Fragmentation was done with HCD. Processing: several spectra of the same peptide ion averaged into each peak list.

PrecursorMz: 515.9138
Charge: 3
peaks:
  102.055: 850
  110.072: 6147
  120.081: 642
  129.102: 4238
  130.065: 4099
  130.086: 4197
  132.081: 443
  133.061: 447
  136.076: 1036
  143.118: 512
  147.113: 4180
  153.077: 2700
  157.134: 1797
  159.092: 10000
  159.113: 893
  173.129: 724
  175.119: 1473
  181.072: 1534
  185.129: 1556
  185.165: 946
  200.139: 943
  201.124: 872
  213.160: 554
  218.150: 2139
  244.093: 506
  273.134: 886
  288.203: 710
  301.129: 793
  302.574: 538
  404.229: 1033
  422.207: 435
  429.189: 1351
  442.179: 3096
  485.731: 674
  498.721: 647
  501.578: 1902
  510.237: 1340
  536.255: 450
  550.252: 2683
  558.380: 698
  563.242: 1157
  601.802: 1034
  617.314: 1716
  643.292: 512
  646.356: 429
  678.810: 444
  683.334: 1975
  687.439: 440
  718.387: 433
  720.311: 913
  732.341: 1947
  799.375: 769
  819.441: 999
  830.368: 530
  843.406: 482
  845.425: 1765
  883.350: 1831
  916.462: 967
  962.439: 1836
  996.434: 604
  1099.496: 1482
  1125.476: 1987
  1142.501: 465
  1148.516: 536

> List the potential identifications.
1) (carb)-HYGRPMDIEWAK 99%

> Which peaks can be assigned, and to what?
- immonium E, 102.055
- immonium H, 110.072
- y1-H2O, 129.102
- y1-NH3, 130.086
- immonium Y, 136.076
- y1, 147.113
- a1, 153.077
- immonium W, 159.092
- b1, 181.072
- y2-H2O, 200.139
- y2-NH3, 201.124
- y2, 218.150
- y3, 404.229
- b7-NH3^2, 442.179
- b8-NH3^2, 498.721
- prec-NH3^3, 510.237
- b9-NH3^2, 563.242
- y10^2, 601.802
- y5, 646.356
- y11^2, 683.334
- b7-NH3, 883.350
- b8-NH3, 996.434
- b9-NH3, 1125.476
- b9, 1142.501

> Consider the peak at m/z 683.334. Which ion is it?
m/z 683.334: y11^2, the last 11 residues (YGRPMDIEWAK), charge 2+.